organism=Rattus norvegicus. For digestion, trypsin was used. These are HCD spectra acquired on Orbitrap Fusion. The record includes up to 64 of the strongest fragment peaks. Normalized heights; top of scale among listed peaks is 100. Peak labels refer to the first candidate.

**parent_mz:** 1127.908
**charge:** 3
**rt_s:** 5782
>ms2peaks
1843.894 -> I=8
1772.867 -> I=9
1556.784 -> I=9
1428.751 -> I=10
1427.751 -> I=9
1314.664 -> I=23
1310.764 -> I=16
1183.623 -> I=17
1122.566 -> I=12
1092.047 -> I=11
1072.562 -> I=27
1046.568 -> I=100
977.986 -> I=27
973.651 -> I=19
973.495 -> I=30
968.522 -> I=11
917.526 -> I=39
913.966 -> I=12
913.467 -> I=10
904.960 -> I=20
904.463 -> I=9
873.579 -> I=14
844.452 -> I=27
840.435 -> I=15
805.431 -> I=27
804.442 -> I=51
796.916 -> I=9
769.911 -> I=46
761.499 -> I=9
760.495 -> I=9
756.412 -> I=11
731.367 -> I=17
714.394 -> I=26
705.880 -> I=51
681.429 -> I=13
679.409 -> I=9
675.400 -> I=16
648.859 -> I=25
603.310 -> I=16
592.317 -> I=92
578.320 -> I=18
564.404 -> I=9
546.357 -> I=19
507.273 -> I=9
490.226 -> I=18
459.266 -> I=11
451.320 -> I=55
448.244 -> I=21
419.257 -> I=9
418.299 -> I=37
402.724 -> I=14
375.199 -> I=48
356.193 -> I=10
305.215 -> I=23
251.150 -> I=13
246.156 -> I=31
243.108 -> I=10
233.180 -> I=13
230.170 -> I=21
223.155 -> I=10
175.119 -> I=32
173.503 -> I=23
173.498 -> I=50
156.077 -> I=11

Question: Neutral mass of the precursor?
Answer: Using (m/z − 1.00728) × 3, the mass is 3380.702 Da.

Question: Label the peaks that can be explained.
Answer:
b6 1046.57
b7 2+ 592.32
b4 804.44
b9 2+ 705.88
y3 375.20
b10 2+ 769.91
b5 917.53
b1 418.30
y1 175.12
y2 246.16
y8 973.50
y7 844.45
y9 1072.56
b11 2+ 805.43
b14 2+ 977.99
b8 2+ 648.86
y11 1314.66
tag ion 305.22
b13-NH3 2+ 904.96
b2 546.36
y4 490.23
b7 1183.62
y6 731.37
b3 675.40
y5 603.31
b12-NH3 2+ 840.44
internal HL 251.15
b13 2+ isotope 913.97
y12 isotope 1428.75
b13 2+ 913.47
internal LNQ 356.19
internal HL-CO 223.16
internal NQ 243.11
b11-NH3 2+ 796.92
y15 1772.87
y13 1556.78
y12 1427.75
b13-H2O 2+ 904.46
y16 1843.89

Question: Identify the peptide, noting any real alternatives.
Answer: (+304.21)-IQEELEHLNQASEEINQVELQLDEAR (prob. 0.99)

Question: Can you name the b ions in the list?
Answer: b1, b2, b3, b4, b5, b6, b7, b8, b9, b10, b11, b13 and b14.

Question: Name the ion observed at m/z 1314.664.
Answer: At m/z 1314.664: y11, corresponding to the last 11 residues (NQVELQLDEAR), charge 1+.